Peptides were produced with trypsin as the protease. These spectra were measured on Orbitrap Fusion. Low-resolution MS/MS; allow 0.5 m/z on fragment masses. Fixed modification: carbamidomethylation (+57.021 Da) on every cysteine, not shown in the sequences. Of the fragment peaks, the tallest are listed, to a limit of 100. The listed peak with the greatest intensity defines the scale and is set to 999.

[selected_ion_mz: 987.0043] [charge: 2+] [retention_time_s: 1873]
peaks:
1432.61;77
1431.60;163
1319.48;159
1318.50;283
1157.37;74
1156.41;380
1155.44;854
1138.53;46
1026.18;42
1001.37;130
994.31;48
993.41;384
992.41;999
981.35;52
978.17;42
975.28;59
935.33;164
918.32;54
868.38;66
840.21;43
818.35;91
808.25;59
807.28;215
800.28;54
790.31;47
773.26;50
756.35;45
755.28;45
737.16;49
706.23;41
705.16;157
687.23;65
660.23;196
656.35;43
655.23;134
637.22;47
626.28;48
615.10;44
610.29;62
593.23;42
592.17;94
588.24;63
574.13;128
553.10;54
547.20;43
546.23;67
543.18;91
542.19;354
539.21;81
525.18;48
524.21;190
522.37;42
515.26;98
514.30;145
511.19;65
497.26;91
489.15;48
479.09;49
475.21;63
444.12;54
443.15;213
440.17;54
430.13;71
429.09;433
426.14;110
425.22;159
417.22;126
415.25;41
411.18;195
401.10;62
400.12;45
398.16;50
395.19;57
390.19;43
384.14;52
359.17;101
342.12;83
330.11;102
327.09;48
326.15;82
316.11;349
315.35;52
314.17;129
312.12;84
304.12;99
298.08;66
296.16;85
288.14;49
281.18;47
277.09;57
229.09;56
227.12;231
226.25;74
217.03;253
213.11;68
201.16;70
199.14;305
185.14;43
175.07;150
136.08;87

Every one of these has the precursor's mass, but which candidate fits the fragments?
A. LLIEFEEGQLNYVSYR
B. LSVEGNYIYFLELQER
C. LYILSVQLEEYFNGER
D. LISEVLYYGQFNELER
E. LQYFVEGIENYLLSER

D

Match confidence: confident
Peak identities: 136.08 [imm(Y)]; 175.07 [y1]; 199.14 [a2]; 227.12 [b2]; 296.16 [b3-H2O]; 304.12 [y2]; 314.17 [b3]; 400.12 [y3-NH3]; 415.25 [a4]; 417.22 [y3]; 425.22 [b4-H2O]; 443.15 [b4]; 444.12 [b4 isotope]; 514.30 [a5]; 524.21 [b5-H2O]; 542.19 [b5]; 543.18 [b5 isotope]; 546.23 [y4]; 637.22 [b6-H2O]; 655.23 [b6]; 656.35 [b6 isotope]; 660.23 [y5]; 800.28 [b7-H2O]; 807.28 [y6]; 808.25 [y6 isotope]; 818.35 [b7]; 918.32 [y7-NH3]; 935.33 [y7]; 975.28 [y8-NH3]; 981.35 [b8]; 992.41 [y8]; 993.41 [y8 isotope]; 1155.44 [y9]; 1156.41 [y9 isotope]; 1318.50 [y10]; 1319.48 [y10 isotope]; 1431.60 [y11]; 1432.61 [y11 isotope]